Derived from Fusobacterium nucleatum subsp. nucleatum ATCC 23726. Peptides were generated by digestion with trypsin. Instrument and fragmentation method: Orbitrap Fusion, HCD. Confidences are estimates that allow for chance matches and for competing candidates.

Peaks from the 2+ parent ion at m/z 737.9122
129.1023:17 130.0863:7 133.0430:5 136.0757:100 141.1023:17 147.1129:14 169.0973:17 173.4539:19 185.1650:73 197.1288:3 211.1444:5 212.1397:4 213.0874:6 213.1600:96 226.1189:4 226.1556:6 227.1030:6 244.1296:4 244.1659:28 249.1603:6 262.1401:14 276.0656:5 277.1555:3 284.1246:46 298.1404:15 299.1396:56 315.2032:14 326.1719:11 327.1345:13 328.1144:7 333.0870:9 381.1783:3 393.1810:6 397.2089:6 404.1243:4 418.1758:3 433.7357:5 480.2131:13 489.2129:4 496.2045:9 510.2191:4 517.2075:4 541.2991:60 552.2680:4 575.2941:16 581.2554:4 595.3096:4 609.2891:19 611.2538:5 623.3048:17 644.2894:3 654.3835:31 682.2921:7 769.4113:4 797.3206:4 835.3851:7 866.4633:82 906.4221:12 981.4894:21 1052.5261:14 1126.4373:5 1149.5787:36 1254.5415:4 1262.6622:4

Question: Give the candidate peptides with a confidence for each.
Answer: IVIPADPDLPEAPK, probability 0.99

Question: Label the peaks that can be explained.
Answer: 129.1023 -> y1-H2O, 130.0863 -> y1-NH3, 141.1023 -> int(PA-CO), 147.1129 -> y1, 169.0973 -> int(PA), 185.1650 -> a2, 211.1444 -> int(IP), 213.0874 -> int(DP), 213.1600 -> b2, 226.1556 -> y2-H2O, 227.1030 -> int(PE), 244.1659 -> y2, 284.1246 -> int(PAD), 298.1404 -> int(PEA), 315.2032 -> y3, 326.1719 -> int(PDL), 328.1144 -> int(DPD), 381.1783 -> int(PADP), 397.2089 -> int(IPAD), 433.7357 -> y8 2+, 496.2045 -> int(PADPD), 541.2991 -> y5, 552.2680 -> int(PDLPE), 575.2941 -> y11 2+, 609.2891 -> int(PADPDL), 623.3048 -> int(PDLPEA), 654.3835 -> y6, 769.4113 -> y7, 866.4633 -> y8, 981.4894 -> y9, 1052.5261 -> y10, 1149.5787 -> y11, 1262.6622 -> y12
Looks chimeric with: YYLAC(+57.02)DGIKDDVDAMSMDK [z=3] - 262.1401 -> y2, 327.1345 -> b2, 393.1810 -> y3, 480.2131 -> y4, 611.2538 -> y5, 682.2921 -> y6, 797.3206 -> y7, 1126.4373 -> y10, 1254.5415 -> y11